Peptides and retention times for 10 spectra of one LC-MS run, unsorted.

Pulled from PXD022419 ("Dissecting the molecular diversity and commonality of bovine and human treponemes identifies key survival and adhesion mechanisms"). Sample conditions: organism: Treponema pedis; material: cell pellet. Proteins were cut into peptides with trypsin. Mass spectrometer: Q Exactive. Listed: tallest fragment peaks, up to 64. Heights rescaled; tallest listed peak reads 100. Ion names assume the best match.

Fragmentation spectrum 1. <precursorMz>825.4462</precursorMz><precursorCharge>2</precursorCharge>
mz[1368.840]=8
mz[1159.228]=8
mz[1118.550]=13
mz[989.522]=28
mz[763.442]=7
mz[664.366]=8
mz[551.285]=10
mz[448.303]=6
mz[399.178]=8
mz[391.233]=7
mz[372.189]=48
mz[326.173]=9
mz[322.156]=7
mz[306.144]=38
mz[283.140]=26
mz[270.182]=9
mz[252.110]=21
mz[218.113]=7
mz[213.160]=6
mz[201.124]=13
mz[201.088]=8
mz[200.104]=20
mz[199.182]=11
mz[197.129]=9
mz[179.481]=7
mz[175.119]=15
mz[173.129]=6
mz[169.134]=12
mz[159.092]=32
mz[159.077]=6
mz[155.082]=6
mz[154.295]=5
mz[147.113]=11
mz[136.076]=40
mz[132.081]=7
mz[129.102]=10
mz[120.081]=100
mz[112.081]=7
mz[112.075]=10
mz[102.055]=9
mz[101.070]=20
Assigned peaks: 147.113 y1 +K | 551.285 y5 | 664.366 y6 +I | 763.442 y7 +V | 989.522 y9 +PE | 159.077 b2 +TG | 306.144 b3 +F | 129.102 y1-H2O | 326.173 int(PEV) | 102.055 immonium E | 120.081 immonium F
Possible identities:
  TGFLLEPEVIFAGEK	high, 99%
RT (min): 68.3

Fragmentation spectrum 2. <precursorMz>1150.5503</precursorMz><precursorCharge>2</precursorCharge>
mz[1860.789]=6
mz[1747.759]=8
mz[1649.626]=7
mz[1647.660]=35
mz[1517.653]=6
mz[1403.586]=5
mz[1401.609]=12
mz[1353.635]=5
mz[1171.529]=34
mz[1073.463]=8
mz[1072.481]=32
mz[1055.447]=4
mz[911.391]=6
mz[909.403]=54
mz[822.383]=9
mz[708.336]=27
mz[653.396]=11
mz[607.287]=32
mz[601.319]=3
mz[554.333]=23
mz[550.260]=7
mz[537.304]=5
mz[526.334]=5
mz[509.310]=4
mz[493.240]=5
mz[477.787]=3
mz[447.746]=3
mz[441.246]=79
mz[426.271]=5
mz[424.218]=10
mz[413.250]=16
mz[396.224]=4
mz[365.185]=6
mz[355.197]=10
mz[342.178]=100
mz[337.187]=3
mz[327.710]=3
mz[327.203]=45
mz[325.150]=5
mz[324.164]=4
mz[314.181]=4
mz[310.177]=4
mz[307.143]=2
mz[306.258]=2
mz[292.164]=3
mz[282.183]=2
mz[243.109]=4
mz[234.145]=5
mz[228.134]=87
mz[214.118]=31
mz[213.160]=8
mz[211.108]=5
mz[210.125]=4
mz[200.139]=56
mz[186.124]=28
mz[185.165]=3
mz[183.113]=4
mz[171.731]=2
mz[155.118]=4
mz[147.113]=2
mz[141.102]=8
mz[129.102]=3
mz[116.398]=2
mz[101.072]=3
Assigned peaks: 147.113 y1 +K | 234.145 y2 +S | 365.185 y3 +M | 493.240 y4 +Q | 550.260 y5 +G | 607.287 y6 +G | 708.336 y7 +T | 822.383 y8 +N | 909.403 y9 +S | 1072.481 y10 +Y | 1171.529 y11 +V | 1401.609 y13 +TE | 228.134 b2 +NI | 342.178 b3 +N | 441.246 b4 +V | 554.333 b5 +L | 653.396 b6 +V | 129.102 y1-H2O | 1055.447 y10-NH3 | 210.125 b2-H2O | 211.108 b2-NH3 | 324.164 b3-H2O | 325.150 b3-NH3 | 424.218 b4-NH3 | 537.304 b5-NH3 | 200.139 a2 | 314.181 a3 | 413.250 a4 | 526.334 a5 | 185.165 int(VL-CO) | 186.124 int(NV-CO) | 213.160 int(VL) | 214.118 int(NV) | 243.109 int(GGQ) | 327.203 int(INV) | 426.271 int(NVLV) | 101.072 immonium Q
Possible identities:
  NINVLVMDTEVYSNTGGQMSK	high, 99%
RT (min): 56.9

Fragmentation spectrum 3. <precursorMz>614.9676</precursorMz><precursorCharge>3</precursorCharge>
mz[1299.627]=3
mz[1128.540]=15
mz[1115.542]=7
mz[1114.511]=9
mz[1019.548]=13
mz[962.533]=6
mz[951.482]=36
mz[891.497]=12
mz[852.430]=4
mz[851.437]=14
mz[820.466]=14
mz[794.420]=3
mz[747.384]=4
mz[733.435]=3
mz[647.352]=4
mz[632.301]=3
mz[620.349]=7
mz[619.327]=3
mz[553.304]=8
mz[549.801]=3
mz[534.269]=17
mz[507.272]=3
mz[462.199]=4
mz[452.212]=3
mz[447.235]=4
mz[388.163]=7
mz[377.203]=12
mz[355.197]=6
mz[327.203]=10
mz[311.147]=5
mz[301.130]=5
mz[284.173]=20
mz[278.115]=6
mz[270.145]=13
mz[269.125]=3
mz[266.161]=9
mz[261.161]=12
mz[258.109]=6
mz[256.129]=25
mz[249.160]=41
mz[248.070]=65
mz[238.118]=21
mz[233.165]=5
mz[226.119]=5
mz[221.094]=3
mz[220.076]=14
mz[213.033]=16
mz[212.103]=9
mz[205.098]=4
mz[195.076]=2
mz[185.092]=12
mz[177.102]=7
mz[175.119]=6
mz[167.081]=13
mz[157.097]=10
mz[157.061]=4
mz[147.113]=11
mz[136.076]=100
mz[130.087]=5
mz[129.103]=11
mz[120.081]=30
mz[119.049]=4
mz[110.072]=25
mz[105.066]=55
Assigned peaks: 147.113 y1 +K | 284.173 y2 +H | 447.235 y3 +Y | 534.269 y4 +S | 647.352 y5 +I | 794.420 y6 +F | 851.437 y7 +G | 1128.540 y9 +NY | 248.070 b2 +SC(+57.02) | 129.103 y1-H2O | 130.087 y1-NH3 | 266.161 y2-H2O | 220.076 a2 | 238.118 int(PSA-H2O) | 256.129 int(PSA) | 355.197 int(PSAV) | 388.163 int(SYH) | 632.301 int(PSAVNY) | 110.072 immonium H | 120.081 immonium F | 136.076 immonium Y
Possible identities:
  SC(+57.02)IPSAVNYGFISYHK	high, 99%
Probably co-isolated: NPGAASIIQGFR (2+), giving 175.119 y1 | 212.103 b2 | 269.125 b3 | 507.272 y4 | 620.349 y5 | 733.435 y6 | 820.466 y7
RT (min): 46.4

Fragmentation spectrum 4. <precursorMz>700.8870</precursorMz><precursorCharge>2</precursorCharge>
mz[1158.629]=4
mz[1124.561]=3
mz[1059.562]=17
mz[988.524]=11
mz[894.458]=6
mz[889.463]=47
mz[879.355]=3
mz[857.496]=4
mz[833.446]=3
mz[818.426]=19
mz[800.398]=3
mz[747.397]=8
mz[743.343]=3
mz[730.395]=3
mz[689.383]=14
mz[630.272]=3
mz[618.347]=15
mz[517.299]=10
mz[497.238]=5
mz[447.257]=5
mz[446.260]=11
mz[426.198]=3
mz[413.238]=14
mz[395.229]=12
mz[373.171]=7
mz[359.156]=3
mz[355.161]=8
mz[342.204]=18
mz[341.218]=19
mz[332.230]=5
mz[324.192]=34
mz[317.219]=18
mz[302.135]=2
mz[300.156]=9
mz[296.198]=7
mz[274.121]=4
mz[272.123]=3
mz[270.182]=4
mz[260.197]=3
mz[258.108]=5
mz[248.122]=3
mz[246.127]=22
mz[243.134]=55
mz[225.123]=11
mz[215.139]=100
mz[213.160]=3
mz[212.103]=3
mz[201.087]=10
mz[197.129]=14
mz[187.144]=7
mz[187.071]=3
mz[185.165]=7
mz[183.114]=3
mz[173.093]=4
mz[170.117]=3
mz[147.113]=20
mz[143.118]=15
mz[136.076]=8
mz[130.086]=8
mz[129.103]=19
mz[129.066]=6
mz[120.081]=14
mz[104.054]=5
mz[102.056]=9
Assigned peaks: 147.113 y1 +K | 260.197 y2 +I | 317.219 y3 +G | 446.260 y4 +E | 517.299 y5 +A | 618.347 y6 +T | 689.383 y7 +A | 818.426 y8 +E | 889.463 y9 +A | 988.524 y10 +V | 1059.562 y11 +A | 1158.629 y12 +V | 243.134 b2 +EI | 342.204 b3 +V | 413.238 b4 +A | 129.103 y1-H2O | 130.086 y1-NH3 | 225.123 b2-H2O | 324.192 b3-H2O | 395.229 b4-H2O | 102.056 a1 | 215.139 a2 | 173.093 int(AT) | 185.165 int(IV-CO) | 187.071 int(EG) | 201.087 int(AE) | 213.160 int(IV) | 258.108 int(AEG) | 270.182 int(VAV) | 272.123 int(AEA) | 300.156 int(VAE) | 302.135 int(EAT) | 341.218 int(VAVA) | 359.156 int(TAEG) | 373.171 int(AEAT)
Possible identities:
  EIVAVAEATAEGIK	high, 99%
RT (min): 47.8

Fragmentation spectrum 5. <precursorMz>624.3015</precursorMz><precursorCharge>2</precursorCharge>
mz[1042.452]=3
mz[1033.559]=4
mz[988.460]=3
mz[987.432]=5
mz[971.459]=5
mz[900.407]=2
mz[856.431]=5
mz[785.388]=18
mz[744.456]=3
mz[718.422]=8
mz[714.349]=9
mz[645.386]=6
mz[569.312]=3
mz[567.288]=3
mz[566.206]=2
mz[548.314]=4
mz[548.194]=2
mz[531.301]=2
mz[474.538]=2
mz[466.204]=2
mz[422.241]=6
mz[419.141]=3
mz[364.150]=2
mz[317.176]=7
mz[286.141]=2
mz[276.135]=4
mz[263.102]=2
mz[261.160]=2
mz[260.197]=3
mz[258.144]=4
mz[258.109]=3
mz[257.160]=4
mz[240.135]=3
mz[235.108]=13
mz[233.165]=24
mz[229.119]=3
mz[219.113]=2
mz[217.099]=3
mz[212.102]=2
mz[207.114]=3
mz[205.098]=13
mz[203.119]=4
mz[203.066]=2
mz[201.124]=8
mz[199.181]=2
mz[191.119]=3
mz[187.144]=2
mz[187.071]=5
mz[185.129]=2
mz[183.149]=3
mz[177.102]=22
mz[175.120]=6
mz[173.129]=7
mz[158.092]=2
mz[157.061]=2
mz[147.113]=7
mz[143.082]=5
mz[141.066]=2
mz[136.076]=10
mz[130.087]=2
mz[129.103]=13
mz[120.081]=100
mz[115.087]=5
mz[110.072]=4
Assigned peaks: 147.113 y1 +K | 422.241 y3 +FQ | 569.312 y4 +F | 785.388 y6 +TD | 900.407 y7 +D | 987.432 y8 +S | 261.160 b2 +IF | 129.103 y1-H2O | 130.087 y1-NH3 | 257.160 y2-H2O | 258.144 y2-NH3 | 233.165 a2 | 203.066 int(SD) | 207.114 int(FS-CO) | 217.099 int(FS-H2O) | 235.108 int(FS) | 263.102 int(DF) | 364.150 int(TDF) | 419.141 int(SDTD) | 120.081 immonium F
Possible identities:
  IFSDTDFFQK	high, 99%
Probably co-isolated: GFADAAFASFSR (2+), giving 175.120 y1 | 205.098 b2 | 276.135 b3 | 567.288 y5 | 856.431 y8 | 971.459 y9
RT (min): 51.2

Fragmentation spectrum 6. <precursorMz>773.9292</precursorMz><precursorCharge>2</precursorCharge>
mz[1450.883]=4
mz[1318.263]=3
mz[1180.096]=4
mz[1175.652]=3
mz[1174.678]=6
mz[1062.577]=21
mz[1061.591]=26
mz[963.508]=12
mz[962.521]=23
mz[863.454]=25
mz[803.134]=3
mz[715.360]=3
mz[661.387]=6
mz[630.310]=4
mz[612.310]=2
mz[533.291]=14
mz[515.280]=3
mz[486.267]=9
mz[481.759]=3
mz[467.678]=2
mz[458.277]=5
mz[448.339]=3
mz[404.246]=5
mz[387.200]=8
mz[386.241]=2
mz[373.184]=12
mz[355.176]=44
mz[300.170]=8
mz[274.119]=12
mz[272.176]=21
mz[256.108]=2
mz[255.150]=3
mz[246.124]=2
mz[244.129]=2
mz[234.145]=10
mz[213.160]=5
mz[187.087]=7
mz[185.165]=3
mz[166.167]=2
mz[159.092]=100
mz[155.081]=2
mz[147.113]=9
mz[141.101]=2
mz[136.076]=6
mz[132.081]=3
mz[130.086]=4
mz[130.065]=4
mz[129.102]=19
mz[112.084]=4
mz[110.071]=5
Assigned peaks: 147.113 y1 +K | 234.145 y2 +S | 404.246 y4 +GL | 533.291 y5 +E | 661.387 y6 +K | 863.454 y8 +SD | 962.521 y9 +V | 481.759 y9 2+ | 1061.591 y10 +V | 1174.678 y11 +I | 373.184 b3 +VSW | 486.267 b4 +I | 129.102 y1-H2O | 130.086 y1-NH3 | 386.241 y4-H2O | 515.280 y5-H2O | 355.176 b3-H2O | 458.277 a4 | 185.165 int(IV-CO) | 213.160 int(IV) | 244.129 int(DK) | 246.124 int(SW-CO) | 256.108 int(SW-H2O) | 272.176 int(WI-CO) | 274.119 int(SW) | 300.170 int(WI) | 387.200 int(SWI) | 159.092 immonium W
Possible identities:
  VSWIVVSDKEGLSK	high, 99%
RT (min): 42.7

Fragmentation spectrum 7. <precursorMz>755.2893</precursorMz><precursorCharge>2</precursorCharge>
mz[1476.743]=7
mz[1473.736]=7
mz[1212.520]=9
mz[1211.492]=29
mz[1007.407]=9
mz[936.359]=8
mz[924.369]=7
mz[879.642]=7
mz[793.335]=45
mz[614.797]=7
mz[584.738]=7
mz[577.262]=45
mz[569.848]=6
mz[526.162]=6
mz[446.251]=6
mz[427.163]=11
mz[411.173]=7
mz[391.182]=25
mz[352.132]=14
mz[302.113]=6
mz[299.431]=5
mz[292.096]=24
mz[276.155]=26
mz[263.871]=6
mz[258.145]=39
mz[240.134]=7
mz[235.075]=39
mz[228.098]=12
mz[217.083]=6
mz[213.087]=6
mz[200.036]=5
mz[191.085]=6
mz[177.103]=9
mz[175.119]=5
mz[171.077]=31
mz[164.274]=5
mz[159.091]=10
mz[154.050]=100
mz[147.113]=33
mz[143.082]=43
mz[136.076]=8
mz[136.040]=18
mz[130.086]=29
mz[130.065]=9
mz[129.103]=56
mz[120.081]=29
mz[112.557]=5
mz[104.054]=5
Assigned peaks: 147.113 y1 +K | 276.155 y2 +E | 391.182 y3 +D | 577.262 y4 +W | 793.335 y6 +SE | 924.369 y7 +M | 235.075 b2 +SM(+15.99) | 292.096 b3 +G | 129.103 y1-H2O | 130.086 y1-NH3 | 258.145 y2-H2O | 1007.407 y8-CH4SO | 171.077 b2-CH4SO | 228.098 b3-CH4SO | 217.083 int(SE) | 302.113 int(WD) | 352.132 int(M(+15.99)GF) | 104.054 immonium M | 120.081 immonium F | 159.091 immonium W
Possible identities:
  SM(+15.99)GFM(+15.99)MSEWDEK	fairly high, 90%
  SM(+15.99)GFMM(+15.99)SEWDEK	very low, 10%
RT (min): 43.6

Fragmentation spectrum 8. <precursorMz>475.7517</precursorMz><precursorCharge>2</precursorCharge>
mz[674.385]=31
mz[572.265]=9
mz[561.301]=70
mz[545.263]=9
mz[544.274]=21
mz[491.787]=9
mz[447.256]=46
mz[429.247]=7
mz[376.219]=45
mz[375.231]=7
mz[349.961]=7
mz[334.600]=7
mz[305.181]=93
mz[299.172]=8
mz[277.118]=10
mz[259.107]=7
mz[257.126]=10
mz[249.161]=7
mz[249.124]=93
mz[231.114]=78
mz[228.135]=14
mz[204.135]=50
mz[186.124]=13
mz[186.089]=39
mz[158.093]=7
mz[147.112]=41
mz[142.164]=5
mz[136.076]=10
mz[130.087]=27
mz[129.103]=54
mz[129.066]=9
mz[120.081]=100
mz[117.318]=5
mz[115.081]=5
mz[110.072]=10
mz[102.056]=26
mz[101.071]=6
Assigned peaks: 147.112 y1 +K | 204.135 y2 +G | 305.181 y3 +T | 376.219 y4 +A | 447.256 y5 +A | 561.301 y6 +N | 674.385 y7 +I | 277.118 b2 +EF | 129.103 y1-H2O | 130.087 y1-NH3 | 186.124 y2-H2O | 429.247 y5-H2O | 544.274 y6-NH3 | 259.107 b2-H2O | 102.056 a1 | 249.124 a2 | 158.093 int(NA-CO) | 186.089 int(NA) | 228.135 int(IN) | 257.126 int(NAA) | 299.172 int(INA) | 120.081 immonium F
Possible identities:
  EFINAATGK	high, 99%
RT (min): 28.6

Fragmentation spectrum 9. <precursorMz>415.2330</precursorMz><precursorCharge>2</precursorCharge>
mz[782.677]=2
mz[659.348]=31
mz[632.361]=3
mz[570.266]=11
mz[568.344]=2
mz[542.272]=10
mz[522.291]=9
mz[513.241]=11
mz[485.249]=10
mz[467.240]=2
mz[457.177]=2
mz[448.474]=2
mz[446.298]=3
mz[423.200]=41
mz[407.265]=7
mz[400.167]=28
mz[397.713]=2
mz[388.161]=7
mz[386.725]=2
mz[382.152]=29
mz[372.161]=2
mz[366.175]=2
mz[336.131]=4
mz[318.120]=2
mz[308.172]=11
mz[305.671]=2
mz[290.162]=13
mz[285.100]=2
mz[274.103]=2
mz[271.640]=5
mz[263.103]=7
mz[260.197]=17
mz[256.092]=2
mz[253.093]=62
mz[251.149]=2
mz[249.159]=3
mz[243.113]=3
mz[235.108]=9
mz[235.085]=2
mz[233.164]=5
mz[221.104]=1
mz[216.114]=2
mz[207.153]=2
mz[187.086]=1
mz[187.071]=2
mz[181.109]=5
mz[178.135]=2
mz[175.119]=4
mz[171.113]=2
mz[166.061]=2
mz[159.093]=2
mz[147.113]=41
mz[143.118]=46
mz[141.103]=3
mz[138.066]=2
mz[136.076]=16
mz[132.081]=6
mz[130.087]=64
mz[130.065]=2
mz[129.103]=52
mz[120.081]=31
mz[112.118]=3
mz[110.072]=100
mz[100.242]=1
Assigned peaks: 147.113 y1 +K | 260.197 y2 +I | 407.265 y3 +F | 522.291 y4 +D | 659.348 y5 +H | 386.725 y6 2+ +L | 171.113 b2 +GL | 308.172 b3 +H | 423.200 b4 +D | 570.266 b5 +F | 129.103 y1-H2O | 130.087 y1-NH3 | 290.162 b3-H2O | 143.118 a2 | 542.272 a5 | 235.108 int(DF-CO) | 251.149 int(LH) | 253.093 int(HD) | 263.103 int(DF) | 366.175 int(LHD) | 110.072 immonium H | 120.081 immonium F
Possible identities:
  GLHDFIK	high, 99%
RT (min): 33.7

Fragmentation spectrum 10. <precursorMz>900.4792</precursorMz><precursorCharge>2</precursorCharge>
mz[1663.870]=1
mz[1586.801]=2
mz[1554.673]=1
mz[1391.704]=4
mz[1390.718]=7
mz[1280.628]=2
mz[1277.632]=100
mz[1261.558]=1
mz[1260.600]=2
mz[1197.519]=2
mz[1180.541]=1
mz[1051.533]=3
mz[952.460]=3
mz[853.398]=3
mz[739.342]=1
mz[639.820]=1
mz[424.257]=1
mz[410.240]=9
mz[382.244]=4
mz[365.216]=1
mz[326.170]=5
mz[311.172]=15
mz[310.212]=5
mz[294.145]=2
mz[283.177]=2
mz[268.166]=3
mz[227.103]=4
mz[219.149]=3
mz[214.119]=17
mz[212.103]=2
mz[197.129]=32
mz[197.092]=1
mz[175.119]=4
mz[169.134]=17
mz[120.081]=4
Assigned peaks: 175.119 y1 +R | 853.398 y6 | 952.460 y7 +V | 1051.533 y8 +V | 1277.632 y10 +PE | 1390.718 y11 +I | 214.119 b2 +VN | 311.172 b3 +P | 410.240 b4 +V | 1260.600 y10-NH3 | 197.092 b2-NH3 | 294.145 b3-NH3 | 283.177 a3 | 382.244 a4 | 169.134 int(PV-CO) | 197.129 int(PV) | 212.103 int(NP) | 227.103 int(PE) | 310.212 int(PVI) | 326.170 int(PEV) | 424.257 int(NPVI)
Possible identities:
  VNPVIPEVVNQIC(+57.02)YR	high, 99%
RT (min): 56.6